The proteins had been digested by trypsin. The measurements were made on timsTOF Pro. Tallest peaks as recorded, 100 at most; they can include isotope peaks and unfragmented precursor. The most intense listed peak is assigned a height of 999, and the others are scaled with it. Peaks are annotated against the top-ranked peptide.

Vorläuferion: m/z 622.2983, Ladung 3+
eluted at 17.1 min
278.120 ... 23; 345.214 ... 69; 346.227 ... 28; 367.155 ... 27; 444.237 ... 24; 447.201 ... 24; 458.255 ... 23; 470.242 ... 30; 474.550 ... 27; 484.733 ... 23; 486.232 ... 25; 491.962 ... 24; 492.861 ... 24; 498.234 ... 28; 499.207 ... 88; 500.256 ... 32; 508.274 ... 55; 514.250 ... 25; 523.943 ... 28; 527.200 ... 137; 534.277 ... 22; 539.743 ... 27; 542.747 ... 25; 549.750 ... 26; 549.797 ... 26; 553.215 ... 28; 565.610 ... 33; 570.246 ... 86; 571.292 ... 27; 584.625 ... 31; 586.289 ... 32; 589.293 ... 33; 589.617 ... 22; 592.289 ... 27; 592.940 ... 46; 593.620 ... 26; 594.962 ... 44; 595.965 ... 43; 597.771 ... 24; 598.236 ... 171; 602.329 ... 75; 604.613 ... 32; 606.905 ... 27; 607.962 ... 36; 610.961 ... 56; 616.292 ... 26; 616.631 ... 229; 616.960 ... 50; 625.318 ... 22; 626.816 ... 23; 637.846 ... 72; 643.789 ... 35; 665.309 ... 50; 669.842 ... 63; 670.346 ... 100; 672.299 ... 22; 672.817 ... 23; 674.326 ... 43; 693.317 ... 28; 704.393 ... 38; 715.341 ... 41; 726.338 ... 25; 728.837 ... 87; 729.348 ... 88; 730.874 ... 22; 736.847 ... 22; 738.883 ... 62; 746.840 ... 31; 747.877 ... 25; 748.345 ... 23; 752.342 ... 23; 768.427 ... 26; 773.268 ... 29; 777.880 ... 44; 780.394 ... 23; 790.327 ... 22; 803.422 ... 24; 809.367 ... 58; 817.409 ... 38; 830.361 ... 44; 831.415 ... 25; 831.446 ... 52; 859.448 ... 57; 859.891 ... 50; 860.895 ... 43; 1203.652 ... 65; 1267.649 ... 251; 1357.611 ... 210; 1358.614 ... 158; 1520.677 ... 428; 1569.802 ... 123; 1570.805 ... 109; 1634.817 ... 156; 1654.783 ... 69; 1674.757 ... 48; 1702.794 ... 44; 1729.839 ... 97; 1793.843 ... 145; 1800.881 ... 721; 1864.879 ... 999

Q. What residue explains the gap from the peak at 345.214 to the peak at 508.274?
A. The separation is 163.060, consistent with tyrosine (Y) at residue mass 163.063.

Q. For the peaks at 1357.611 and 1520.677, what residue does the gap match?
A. The peaks are 163.066 apart, matching tyrosine (Y) with residue mass 163.063.

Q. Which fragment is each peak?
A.
345.21: y3
508.27: y4
704.39: y6
1267.65: y10
669.84: y11++
817.41: y14++
1793.84: y15
527.20: b5
598.24: b6
1357.61: b12
1520.68: b13
809.37: b14++
859.89: b15++
1203.65: y10-CH4SO
625.32: y10-H2O++
637.85: y11-CH4SO++
780.39: y13-NH3++
1729.84: y15-CH4SO
1654.78: b15-CH4SO
499.21: a5
570.25: a6
616.29: precursor-H2O+++
616.63: precursor-NH3+++
1864.88: precursor
616.96: precursor-NH3+++ M+1
670.35: y11++ M+1
1358.61: b12 M+1

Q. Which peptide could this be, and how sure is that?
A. AC[+57.0215]GTHAPYM[+15.9949]RPVYPTK
Conf.: almost certain
Alternatives: none

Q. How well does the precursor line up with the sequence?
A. Calculation gives m/z 622.2993, hence an error of -1.6 ppm.

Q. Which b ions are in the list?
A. b5, b6, b12, b13, b14 and b15.